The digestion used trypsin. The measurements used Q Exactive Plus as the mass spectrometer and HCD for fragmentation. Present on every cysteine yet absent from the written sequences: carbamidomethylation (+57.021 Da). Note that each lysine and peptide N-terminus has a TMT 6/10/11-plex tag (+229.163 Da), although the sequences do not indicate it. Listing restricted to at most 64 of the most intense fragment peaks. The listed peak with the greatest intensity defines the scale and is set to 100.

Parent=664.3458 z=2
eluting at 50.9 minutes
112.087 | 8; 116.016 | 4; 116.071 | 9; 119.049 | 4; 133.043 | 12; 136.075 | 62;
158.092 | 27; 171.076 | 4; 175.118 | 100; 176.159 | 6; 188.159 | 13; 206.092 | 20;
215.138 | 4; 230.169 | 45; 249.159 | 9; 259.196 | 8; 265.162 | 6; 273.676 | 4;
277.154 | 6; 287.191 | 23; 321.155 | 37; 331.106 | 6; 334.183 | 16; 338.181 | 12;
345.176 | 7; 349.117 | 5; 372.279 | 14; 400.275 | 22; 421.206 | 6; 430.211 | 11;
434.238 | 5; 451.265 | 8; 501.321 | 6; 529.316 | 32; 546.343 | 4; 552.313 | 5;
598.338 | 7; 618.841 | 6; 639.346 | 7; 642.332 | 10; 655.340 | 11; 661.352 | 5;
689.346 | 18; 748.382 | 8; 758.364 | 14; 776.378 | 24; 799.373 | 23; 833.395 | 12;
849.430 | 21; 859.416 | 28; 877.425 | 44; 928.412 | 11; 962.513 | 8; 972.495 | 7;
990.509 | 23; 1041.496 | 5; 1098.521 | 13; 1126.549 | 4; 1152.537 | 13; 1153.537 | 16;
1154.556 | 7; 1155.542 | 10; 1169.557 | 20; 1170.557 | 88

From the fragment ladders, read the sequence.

Given a precursor m/z of 664.3458 and a charge of 2+, the neutral mass equals 1326.677 Da.

From a start of water plus a proton (19.018), the y ions read from the C-terminal end:
y1 175.118: +156.100 = R
y2 338.181: +163.063 = Y
y3 451.265: +113.084 = L/I
y4 552.313: +101.048 = T
y5 639.346: +87.033 = S
y6 799.373: +160.027 = C(+57.02)
y7 928.412: +129.039 = E
y8 1041.496: +113.084 = L/I
Gap from the last y ion to MH+: 286.19 = G with the terminal +229.16

From the N-terminus, the b series, with one proton (1.007) as its origin:
b1 287.191: +286.184 = G with the terminal +229.16
b2 400.275: +113.084 = L/I
b3 529.316: +129.041 = E
b4 689.346: +160.030 = C(+57.02)
b5 776.378: +87.032 = S
b6 877.425: +101.047 = T
b7 990.509: +113.084 = L/I
From the last b ion to the whole peptide (MH+ - H2O): 319.16 = a gap consistent with R + Y

Peptide match GLECSTLYR; calc. mass 1326.680 Da. The ladders do not distinguish L from I.

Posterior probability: 99%
Ion assignments: 112.087 is R-NH3 immonium; 133.043 is C(cam) immonium; 136.075 is Y immonium; 158.092 is y_1-NH3; 175.118 is y_1; 215.138 is TL internal; 230.169 is cleaved tag; 249.159 is LY-CO internal; 259.196 is a_1; 277.154 is LY internal; 287.191 is b_1; 321.155 is y_2-NH3; 331.106 is CST-H2O internal; 338.181 is y_2; 349.117 is CST internal; 372.279 is a_2; 400.275 is b_2; 434.238 is y_3-NH3; 451.265 is y_3; 501.321 is a_3; 529.316 is b_3; 552.313 is y_4; 639.346 is y_5; 655.340 is precursor-H2O²⁺; 661.352 is a_4; 689.346 is b_4; 748.382 is a_5; 758.364 is b_5-H2O; 776.378 is b_5; 799.373 is y_6; 849.430 is a_6; 859.416 is b_6-H2O; 877.425 is b_6; 928.412 is y_7; 962.513 is a_7; 972.495 is b_7-H2O; 990.509 is b_7; 1041.496 is y_8